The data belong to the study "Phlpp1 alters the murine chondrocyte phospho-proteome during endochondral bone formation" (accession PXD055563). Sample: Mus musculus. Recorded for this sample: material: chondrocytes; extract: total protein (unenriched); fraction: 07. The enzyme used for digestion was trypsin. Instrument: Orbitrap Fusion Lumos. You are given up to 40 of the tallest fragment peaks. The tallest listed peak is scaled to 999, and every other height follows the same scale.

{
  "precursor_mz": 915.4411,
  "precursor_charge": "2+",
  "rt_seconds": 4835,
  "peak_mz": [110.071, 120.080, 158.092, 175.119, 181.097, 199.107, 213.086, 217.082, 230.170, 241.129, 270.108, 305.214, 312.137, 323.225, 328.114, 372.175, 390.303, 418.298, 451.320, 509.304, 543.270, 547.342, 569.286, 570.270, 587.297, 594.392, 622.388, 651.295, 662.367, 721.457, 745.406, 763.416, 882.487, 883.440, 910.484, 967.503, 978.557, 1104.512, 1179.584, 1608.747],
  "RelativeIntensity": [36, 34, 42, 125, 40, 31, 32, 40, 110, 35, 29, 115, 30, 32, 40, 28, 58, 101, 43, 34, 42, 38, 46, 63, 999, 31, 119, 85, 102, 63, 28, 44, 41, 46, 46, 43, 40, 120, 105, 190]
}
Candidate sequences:
* (+304.21)-LEDTFGPDPTM(+15.99)MR (prob. 50%)
* (+304.21)-LEDTFGPDPTMM(+15.99)R (prob. 45%)
The site of the modification is ambiguous.
From protein: CCN family member 2 (Ccn2, P29268)
Residues: 183-195
Species: Mus musculus
Precursor neutral mass: 1828.868 Da
Labelled peaks (top candidate): 587.297 y5-CH4SO, 175.119 y1, 1104.512 y10-CH4SO, 305.214 intact tag, 1179.584 b8, 662.367 b3, 418.298 b1, 651.295 y5, 390.303 a1, 910.484 b5, 883.440 prec-CH4SO 2+, 763.416 b4, 967.503 b6, 158.092 y1-NH3, 882.487 a5, 547.342 b2, 120.080 immonium F, 270.108 internal GPD, 745.406 b4-H2O